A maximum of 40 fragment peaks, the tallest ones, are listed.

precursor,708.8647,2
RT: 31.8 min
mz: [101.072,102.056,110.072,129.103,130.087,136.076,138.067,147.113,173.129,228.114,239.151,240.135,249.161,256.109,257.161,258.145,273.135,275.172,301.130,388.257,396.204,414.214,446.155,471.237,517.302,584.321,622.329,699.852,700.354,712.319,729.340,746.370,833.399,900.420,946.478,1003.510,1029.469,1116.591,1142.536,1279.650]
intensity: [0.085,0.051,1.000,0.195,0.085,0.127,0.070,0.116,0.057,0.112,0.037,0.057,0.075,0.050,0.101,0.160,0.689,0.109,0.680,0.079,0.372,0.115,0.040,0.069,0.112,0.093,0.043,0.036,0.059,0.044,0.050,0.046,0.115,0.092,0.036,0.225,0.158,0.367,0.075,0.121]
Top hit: HYLGLSNDELQK (0.99)
Modifications: none; Elemental formula: C62H97N17O21; Theoretical neutral mass: 1415.7045 Da; Precursor error: +7.3 ppm; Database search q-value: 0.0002; Taxon: Dictyostelium discoideum; Neutral mass: 1415.715 Da
Peak labels: y(1) = 147.113; y(2) = 275.172; y(3) = 388.257; y(4) = 517.302; y(6) = 746.370; y(7) = 833.399; y(8) = 946.478; y(9) = 1003.510; y(10) = 1116.591; y(11) = 1279.650; b(2) = 301.130; b(3) = 414.214; b(4) = 471.237; b(5) = 584.321; b(8) = 900.420; b(9) = 1029.469; y(1)-H2O = 129.103; y(1)-NH3 = 130.087; y(2)-H2O = 257.161; y(2)-NH3 = 258.145; y(6)-NH3 = 729.340; b(3)-H2O = 396.204; a(2) = 273.135; precursor-H2O²⁺ = 699.852; precursor-NH3²⁺ = 700.354; int SNDE = 446.155; imm. Q = 101.072; imm. E = 102.056; imm. H = 110.072; imm. Y = 136.076

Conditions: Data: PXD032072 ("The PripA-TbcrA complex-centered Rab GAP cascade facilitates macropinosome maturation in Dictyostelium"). The analysed material came from Dictyostelium discoideum. Enzyme: trypsin. Acquisition details: instrument Q Exactive, fragmentation HCD.